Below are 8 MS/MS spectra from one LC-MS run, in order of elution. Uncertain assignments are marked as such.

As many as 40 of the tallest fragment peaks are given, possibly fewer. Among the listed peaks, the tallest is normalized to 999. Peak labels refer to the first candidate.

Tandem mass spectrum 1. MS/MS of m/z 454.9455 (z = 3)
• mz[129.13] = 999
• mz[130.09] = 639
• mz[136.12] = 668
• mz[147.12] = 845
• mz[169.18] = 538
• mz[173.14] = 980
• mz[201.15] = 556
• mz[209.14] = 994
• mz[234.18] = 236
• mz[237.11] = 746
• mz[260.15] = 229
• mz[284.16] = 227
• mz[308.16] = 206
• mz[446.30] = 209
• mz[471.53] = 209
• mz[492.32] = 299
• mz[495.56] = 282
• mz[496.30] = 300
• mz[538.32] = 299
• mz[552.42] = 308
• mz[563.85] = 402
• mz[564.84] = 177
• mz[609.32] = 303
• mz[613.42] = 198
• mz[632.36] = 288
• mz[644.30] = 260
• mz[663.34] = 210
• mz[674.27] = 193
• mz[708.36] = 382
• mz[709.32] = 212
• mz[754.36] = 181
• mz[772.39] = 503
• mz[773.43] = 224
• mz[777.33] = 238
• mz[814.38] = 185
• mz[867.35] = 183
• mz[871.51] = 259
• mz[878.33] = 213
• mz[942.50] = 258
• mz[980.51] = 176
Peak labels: y1 (147.12), y2 (260.15), y7 (772.39), y8 (871.51), y9 (942.50), y11++ (563.85), y12++ (613.42), b2 (237.11), b3 (308.16), b5 (492.32), b10++ (495.56), b11++ (552.42), b12++ (609.32), y1-H2O (129.13), a2 (209.14), y7 isotope (773.43)
Candidate: HVALAVGGREILK (very strong)
Precursor mass error: +0.3 ppm; Residues whose order the peaks leave open: G7-E10

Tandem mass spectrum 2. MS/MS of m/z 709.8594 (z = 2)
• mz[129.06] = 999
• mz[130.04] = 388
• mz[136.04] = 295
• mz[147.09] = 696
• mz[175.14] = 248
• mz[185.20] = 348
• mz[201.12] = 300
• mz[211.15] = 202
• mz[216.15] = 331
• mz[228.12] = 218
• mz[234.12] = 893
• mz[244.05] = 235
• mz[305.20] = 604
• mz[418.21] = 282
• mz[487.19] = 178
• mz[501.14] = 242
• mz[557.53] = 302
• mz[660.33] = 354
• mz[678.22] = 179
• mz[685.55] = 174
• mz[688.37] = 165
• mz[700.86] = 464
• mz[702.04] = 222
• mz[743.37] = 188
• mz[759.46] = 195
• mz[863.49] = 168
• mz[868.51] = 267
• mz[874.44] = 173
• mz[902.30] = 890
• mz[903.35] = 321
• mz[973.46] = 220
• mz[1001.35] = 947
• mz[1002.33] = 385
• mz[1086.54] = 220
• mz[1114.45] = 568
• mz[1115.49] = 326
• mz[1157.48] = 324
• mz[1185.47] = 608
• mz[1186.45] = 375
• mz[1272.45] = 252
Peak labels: y1 (147.09), y6 (660.33), b5 (557.53), b7 (759.46), b8 (874.44), b9 (973.46), b9++ (487.19), b12 (1272.45), y1-H2O (129.06), y2-NH3 (244.05), precursor-H2O++ (700.86)
Candidate: KLVESDSDVNANK (moderate)

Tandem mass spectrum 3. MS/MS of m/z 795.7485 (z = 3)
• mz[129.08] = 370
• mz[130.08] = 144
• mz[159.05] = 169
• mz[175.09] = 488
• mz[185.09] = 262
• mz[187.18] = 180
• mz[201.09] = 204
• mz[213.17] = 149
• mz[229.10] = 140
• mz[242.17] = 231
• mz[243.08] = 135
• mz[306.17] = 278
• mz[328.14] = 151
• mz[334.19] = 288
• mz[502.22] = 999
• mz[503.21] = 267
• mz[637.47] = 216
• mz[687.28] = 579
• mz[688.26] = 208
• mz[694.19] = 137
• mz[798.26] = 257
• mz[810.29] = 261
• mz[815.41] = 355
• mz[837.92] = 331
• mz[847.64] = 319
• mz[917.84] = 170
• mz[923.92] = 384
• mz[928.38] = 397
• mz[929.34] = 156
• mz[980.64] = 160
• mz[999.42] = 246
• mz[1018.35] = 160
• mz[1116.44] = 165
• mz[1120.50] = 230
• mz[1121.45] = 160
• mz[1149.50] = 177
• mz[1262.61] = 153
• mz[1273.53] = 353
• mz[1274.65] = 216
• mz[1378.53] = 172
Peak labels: y3++ (175.09), y5 (502.22), y7 (687.28), y10 (999.42), y17++ (923.92), b2 (242.17), b11 (1273.53), b11++ (637.47), b12++ (694.19), y1-H2O (129.08), a10 (1116.44), b7-NH3 or y8-NH3 (798.26), y8 or b7 (815.41), y9 or b8 (928.38), y5 isotope (503.21), y7 isotope (688.26), b11 isotope (1274.65)
Candidate: KLPAEEFLSEELALQGQPGNSK (very strong)
Precursor mass error: +0.6 ppm; Residues whose order the peaks leave open: K1-L2, P3-E5, E6-E11, A13-Q15, G16-Q17, P18-G19, N20-K22

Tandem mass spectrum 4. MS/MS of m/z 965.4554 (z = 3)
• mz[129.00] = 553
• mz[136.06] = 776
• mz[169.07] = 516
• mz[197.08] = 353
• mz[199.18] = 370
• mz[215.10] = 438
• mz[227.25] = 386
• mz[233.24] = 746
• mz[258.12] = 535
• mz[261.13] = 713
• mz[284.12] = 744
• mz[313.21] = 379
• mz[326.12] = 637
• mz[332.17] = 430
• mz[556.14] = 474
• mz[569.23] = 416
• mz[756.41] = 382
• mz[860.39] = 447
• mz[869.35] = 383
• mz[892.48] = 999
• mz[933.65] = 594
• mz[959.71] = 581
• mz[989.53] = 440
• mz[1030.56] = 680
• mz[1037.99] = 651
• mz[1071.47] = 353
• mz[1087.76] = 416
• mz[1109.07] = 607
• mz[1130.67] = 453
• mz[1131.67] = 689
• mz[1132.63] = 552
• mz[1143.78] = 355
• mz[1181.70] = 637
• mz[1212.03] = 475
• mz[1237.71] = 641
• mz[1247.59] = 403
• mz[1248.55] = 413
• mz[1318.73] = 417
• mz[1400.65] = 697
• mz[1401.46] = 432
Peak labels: y2 (284.12), y10 (1400.65), y14++ (892.48), y16++ (1030.56), y18++ (1143.78), y20++ (1237.71), b2 (258.12), b20++ (1248.55), precursor-H2O+++ (959.71), Imm-Y (136.06), y10 isotope (1401.46)
Candidate: QEYTSLLYIPSQAPWDM[Oxidation]WNRDHK (strong)
Precursor mass error: -1.7 ppm; Residues whose order the peaks leave open: Q1-E2, T4-S5, Y8-I9, P10-A13, P14-R20, H22-K23

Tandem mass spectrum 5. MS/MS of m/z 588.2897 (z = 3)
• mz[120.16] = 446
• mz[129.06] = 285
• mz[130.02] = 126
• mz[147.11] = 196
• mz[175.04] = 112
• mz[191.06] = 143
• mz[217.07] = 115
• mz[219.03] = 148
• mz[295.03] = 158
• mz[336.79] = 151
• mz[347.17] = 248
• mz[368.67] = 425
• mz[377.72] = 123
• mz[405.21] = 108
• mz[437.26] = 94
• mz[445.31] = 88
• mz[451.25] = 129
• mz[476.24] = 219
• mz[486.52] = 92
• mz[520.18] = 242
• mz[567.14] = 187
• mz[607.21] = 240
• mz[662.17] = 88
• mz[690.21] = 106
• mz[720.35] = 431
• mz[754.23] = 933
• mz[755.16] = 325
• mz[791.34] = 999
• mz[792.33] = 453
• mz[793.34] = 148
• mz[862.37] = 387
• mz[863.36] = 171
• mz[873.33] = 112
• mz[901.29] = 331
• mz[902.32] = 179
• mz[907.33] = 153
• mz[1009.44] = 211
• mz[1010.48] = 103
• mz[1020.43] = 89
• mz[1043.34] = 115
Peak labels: y1 (147.11), y3 (347.17), y4 (476.24), y6 (720.35), y7 (791.34), y8 (862.37), y9 (1009.44), b4 (520.18), b5 (607.21), b6 (754.23), b6++ (377.72), b7 (901.29), b7++ (451.25), b8++ (486.52), b9 (1043.34), a1 or y1-H2O (129.06), y5++ or b5-H2O++ (295.03), Imm-F (120.16), b6 isotope (755.16), y7 isotope (792.33), y8 isotope (863.36), b7 isotope (902.32), y9 isotope (1010.48)
Candidate: RESFSM[Oxidation]FAAMLESLK (very strong)
Precursor mass error: +2.4 ppm; Residues whose order the peaks leave open: R1-F4, M10-L11, S13-L14

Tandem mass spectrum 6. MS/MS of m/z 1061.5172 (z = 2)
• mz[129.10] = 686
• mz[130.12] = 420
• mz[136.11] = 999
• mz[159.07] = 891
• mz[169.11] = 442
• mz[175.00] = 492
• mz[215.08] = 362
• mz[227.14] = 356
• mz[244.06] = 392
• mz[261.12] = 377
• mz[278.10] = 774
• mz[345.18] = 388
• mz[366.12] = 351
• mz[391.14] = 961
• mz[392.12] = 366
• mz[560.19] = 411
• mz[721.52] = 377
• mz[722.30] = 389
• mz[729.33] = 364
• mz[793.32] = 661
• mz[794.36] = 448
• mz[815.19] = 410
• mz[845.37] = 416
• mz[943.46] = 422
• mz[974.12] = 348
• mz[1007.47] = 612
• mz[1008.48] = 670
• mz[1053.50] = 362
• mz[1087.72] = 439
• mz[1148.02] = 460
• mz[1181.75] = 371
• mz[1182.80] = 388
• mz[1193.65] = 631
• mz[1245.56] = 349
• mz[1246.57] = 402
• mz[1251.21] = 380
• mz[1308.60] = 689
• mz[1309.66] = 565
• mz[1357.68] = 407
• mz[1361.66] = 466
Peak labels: y1 (175.00), y7 (793.32), y9 (1007.47), y11 (1193.65), y12 (1308.60), b2 (278.10), b3 (391.14), y12 isotope (1309.66)
Candidate: YNLYFLDSVTIGNTQAM[Oxidation]R (strong)
Precursor mass error: -0.1 ppm; Residues whose order the peaks leave open: Y1-N2, Y4-L6, S8-V9, T10-I11, G12-M17

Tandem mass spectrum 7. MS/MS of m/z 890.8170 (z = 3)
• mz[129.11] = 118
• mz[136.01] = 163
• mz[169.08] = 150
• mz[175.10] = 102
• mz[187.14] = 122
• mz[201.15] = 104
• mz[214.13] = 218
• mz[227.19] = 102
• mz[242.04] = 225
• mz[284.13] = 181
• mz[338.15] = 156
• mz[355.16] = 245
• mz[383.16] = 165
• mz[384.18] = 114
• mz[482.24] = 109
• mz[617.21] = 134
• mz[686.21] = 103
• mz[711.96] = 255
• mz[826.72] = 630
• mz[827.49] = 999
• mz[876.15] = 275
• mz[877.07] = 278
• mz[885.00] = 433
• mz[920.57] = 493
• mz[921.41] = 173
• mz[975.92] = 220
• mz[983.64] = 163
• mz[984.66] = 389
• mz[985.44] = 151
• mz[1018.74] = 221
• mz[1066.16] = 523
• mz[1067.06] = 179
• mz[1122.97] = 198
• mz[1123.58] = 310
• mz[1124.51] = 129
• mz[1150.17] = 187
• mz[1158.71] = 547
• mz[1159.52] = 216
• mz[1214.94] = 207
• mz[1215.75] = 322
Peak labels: y1 (175.10), y5 (617.21), y11 (1215.75), y15++ (827.49), y16++ (877.07), y18++ (984.66), y19++ (1066.16), y20++ (1123.58), y21++ (1158.71), y22++ (1214.94), b2 (242.04), b3 (355.16), b3-NH3 (338.15), b6-NH3 (686.21), b19-H2O++ (1018.74), a2 (214.13), y17++ or b17++ (920.57), precursor-H2O+++ (885.00), Imm-Y (136.01)
Candidate: QLLANYQSVPNNLISAIVDANRTR (weak); or QLLANYQSVPNNIISAIVDANRTR (weak)

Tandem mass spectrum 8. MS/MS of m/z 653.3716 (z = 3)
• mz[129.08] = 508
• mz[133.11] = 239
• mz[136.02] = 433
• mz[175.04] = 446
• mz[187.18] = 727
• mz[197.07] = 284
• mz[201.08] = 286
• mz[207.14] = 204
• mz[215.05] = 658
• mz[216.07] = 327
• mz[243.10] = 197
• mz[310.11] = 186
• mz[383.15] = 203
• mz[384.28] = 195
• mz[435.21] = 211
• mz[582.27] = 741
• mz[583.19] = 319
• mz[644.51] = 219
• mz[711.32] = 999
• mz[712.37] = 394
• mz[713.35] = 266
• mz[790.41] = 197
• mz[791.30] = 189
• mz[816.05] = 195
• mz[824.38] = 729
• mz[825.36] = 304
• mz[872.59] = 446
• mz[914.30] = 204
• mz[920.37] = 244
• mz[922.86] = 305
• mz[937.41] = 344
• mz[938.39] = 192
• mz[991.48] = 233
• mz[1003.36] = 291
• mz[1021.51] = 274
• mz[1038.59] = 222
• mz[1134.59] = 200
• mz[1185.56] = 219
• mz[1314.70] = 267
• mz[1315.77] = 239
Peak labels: y1 (175.04), y3 (435.21), y4 (582.27), y5 (711.32), y6 (824.38), y7 (937.41), y8 (1038.59), y9 (1185.56), y10 (1314.70), y13++ (816.05), y14++ (872.59), y15++ (922.86), b2 (215.05), b8 (920.37), b9 (1021.51), b10 (1134.59), b2-H2O (197.07), b3-H2O (310.11), a2 (187.18), y4 isotope (583.19), y5 isotope (712.37), y6 isotope (825.36), y7 isotope (938.39), y10 isotope (1315.77)
Candidate: ITLTSKEFTLLEFFLR (very strong)
Precursor mass error: +0.3 ppm; Residues whose order the peaks leave open: T4-K6, F14-L15

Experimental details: The protein sample was treated with trypsin for digestion. Mass spectrometer Orbitrap Fusion, fragmentation HCD. MS2 resolution: low (0.5 m/z tolerance).